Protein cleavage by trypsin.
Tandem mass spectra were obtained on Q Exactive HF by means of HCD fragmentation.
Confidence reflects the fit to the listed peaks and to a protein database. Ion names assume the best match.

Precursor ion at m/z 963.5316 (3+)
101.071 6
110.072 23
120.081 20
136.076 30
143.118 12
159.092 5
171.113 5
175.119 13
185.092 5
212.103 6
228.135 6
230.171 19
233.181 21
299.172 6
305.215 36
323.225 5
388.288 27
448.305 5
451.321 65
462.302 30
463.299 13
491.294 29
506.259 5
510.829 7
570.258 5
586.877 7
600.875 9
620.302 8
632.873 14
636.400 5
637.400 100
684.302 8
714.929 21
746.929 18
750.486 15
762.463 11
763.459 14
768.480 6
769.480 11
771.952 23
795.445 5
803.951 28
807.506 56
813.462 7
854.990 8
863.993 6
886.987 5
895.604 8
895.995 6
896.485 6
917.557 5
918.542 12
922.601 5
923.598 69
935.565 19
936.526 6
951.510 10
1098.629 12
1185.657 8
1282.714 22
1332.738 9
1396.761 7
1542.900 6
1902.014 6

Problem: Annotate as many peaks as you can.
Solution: y1 = 451.32, y2 = 637.40, y3 = 750.49, y4 = 807.51, y5 = 935.57, y6 = 1098.63, y7 = 1185.66, y8 = 1282.71, y9 = 1396.76, b1 = 491.29, b2 = 923.60, b2++ = 462.30, b3++ = 510.83, b5++ = 632.87, b7++ = 746.93, b8++ = 803.95, b10++ = 896.00, y5-NH3 = 918.54, y14-CH4SO = 1902.01, b8-CH4SO = 1542.90, b10-H2O++ = 886.99, a1 = 463.30, a2 = 895.60, GI-CO internal = 143.12, GI internal = 171.11, PS internal = 185.09, NP internal = 212.10, QGI internal = 299.17, PPM(ox)ID internal = 570.26, PPM(ox)IDN internal = 684.30, imm(Q) = 101.07, imm(Y) = 136.08, imm(W) = 159.09, intact tag = 305.22

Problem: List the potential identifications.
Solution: (tmtpro)-WK(tmtpro)PPM(ox)IDNPSYQGIWK(tmtpro) - strong

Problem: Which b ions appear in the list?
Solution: b1, b2, b3, b5, b7, b8 and b10.

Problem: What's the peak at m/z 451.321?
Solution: mz=451.321; ion=y1; description=the last residue (K), charge 1+

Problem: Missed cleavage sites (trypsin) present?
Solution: It has none.